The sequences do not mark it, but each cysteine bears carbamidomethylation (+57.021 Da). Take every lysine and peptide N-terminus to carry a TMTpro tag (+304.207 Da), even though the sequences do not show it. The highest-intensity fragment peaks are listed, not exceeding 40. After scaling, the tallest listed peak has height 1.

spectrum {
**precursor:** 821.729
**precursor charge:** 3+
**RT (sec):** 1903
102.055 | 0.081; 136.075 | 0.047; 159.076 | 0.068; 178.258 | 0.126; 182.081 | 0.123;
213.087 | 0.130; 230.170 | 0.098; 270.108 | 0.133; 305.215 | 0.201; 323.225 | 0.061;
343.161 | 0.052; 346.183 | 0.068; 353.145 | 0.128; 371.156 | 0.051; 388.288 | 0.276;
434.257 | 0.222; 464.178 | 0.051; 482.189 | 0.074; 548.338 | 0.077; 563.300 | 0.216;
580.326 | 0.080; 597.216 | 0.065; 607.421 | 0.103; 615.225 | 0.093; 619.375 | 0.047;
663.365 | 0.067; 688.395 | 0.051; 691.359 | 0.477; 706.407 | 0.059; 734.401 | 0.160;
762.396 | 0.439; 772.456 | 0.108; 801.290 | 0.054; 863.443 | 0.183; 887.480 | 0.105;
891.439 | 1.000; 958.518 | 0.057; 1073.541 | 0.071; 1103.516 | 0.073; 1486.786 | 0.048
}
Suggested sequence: EEQAEPDGTEDADKSAY 0.99
Modifications: only the fixed ones; Chemical formula: C91[13C]14H161N21[15N]4O42; Monoisotopic mass: 2462.1582 Da; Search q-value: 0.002; Source protein: Myosin-6 (Myh6, Q02566); Protein positions: 371-387; Protein's organism: Mus musculus; Measured neutral mass: 2462.165 Da; Peptide ends: one end was not made by the enzyme; Residues the ladder does not order: P6-D7, G8-E10, K14-A16
Peak annotations:
- 182.08: y1
- 772.46: y4
- 887.48: y5
- 958.52: y6
- 1073.54: y7
- 434.26: b1
- 563.30: b2
- 691.36: b3
- 762.40: b4
- 891.44: b5
- 1103.52: b7
- 663.37: a3
- 734.40: a4
- 863.44: a5
- 159.08: GT internal
- 213.09: PD internal
- 270.11: PDG internal
- 371.16: PDGT internal
- 548.34: DK internal
- 615.23: PDGTED internal
- 619.38: ADK internal
- 706.41: ADKS internal
- 102.06: imm(E)
- 136.08: imm(Y)
- 305.22: intact tag

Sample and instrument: The specimen is from Mus musculus. Sample conditions: material: heart. The digest was prepared with trypsin. Mass spectrometer Orbitrap Fusion Lumos, fragmentation HCD.